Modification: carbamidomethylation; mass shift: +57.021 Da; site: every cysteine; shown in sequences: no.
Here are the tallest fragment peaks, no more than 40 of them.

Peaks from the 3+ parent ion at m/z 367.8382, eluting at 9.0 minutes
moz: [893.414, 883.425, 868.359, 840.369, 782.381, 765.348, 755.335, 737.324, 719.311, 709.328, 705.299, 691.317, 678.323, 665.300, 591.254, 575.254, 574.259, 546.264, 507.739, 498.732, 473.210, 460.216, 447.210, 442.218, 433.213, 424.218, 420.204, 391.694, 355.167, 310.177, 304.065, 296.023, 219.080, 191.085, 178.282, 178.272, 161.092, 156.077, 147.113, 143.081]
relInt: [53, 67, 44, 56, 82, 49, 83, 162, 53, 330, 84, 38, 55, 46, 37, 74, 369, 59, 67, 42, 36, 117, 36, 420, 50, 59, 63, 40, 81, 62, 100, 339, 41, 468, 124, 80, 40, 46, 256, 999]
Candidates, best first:
- SMTSRDNYK - 0.99
Modified residues: none
Elemental formula: C44H72N14O17S
Theoretical neutral mass: 1100.4921 Da
Share of listed intensity explained: 36%
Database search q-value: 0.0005
Precursor neutral mass: 1100.493 Da
Explained peaks: y1+ = 147.11 | a2+ = 191.09 | b2+ = 219.08 | y2+ = 310.18 | y6++ = 391.69 | y3+ = 424.22 | y7-H2O++ = 433.21 | y7++ = 442.22 | internal TSRD = 460.22 | internal SRDN = 473.21 | y8-H2O++ = 498.73 | y8++ = 507.74 | y5-NH3+ = 678.32 | y6-NH3+ = 765.35 | y6+ = 782.38 | y7+ = 883.43

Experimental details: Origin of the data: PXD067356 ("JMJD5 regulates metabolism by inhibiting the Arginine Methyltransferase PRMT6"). Species listed for the study: Homo sapiens and Mus musculus. Sample details: genotype: JMJD5 wild type. Digestion enzyme: trypsin. Acquisition: HCD on Orbitrap Fusion Lumos.